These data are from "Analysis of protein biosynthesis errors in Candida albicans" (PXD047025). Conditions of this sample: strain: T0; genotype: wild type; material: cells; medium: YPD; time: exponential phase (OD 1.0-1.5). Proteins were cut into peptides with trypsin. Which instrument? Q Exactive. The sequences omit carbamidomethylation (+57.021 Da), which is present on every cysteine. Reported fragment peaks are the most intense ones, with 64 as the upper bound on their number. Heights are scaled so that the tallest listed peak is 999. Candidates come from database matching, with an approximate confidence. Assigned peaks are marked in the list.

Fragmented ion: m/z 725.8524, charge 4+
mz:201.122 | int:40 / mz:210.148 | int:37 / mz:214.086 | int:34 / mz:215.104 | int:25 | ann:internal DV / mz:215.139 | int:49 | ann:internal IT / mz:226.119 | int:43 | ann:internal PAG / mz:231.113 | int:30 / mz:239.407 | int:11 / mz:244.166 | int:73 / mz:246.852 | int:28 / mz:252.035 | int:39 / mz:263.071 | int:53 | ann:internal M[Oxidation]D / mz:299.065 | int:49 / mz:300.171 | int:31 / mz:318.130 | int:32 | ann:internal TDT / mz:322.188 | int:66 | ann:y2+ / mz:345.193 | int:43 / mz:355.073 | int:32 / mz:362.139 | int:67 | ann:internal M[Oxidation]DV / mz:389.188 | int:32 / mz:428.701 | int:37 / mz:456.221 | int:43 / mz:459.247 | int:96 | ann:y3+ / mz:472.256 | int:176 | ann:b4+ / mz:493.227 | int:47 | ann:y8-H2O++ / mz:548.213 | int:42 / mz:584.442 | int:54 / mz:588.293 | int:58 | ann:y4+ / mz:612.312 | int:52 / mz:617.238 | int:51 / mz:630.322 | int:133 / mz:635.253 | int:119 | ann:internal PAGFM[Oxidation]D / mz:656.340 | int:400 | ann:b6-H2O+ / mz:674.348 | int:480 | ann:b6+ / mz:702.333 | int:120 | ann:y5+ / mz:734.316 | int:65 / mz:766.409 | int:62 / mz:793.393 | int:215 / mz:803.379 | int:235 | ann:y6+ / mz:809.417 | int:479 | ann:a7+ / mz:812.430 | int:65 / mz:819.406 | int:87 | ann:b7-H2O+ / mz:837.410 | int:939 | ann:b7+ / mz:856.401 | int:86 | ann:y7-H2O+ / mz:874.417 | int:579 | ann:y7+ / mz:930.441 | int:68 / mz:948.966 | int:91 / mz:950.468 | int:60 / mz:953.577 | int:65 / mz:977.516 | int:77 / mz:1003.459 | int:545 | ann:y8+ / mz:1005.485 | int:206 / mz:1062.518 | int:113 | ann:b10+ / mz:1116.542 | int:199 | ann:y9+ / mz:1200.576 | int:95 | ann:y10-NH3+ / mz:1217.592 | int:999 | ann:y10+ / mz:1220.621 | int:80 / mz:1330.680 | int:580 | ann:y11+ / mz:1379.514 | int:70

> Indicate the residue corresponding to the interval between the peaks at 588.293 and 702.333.
Measured gap 114.040 versus residue mass 114.043: a match to asparagine (N).

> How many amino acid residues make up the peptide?
Residues: 25.

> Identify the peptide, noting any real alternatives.
VRTDTTYPAGFM[Oxidation]DVITLEATNEHFR
Est. probability: 99%
Other possibilities: none found

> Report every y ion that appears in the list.
y2, y3, y4, y5, y6, y7, y8, y9, y10 and y11.

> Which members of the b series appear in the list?
b4, b6, b7 and b10.